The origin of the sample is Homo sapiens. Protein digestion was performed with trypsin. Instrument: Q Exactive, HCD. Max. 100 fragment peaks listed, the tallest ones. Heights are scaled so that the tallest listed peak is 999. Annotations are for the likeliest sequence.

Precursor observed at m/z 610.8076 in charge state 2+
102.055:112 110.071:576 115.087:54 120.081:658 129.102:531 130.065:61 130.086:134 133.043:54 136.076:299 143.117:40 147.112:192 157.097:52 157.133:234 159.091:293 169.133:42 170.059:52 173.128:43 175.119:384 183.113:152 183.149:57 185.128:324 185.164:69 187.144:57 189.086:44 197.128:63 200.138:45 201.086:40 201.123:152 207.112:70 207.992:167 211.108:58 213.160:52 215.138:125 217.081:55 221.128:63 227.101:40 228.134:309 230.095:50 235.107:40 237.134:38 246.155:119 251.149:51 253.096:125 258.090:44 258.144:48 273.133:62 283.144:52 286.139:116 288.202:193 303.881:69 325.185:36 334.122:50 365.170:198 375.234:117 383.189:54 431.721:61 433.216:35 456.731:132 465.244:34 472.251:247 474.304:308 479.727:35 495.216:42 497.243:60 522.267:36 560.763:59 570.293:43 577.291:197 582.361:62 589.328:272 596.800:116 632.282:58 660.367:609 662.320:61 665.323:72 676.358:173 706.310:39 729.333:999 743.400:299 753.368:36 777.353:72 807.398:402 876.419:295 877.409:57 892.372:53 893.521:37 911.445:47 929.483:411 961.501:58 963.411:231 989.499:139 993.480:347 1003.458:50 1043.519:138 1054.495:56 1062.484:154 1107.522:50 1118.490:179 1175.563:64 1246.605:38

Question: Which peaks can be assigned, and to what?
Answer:
m/z 175.12: y1+
m/z 288.20: y2+
m/z 375.23: y3+
m/z 474.30: y4+
m/z 589.33: y5+
m/z 660.37: y6+
m/z 807.40: y7+
m/z 993.48: y8+
m/z 497.24: y8++
m/z 1107.52: y9+
m/z 228.13: b2+
m/z 632.28: b5+
m/z 743.40: y7-CH4SO+
m/z 929.48: y8-CH4SO+
m/z 465.24: y8-CH4SO++
m/z 1043.52: y9-CH4SO+
m/z 211.11: b2-NH3+
m/z 200.14: a2+
m/z 286.14: int ADV
m/z 159.09: immonium W

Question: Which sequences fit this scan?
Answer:
  INWM(+15.99)ADVSLR 99%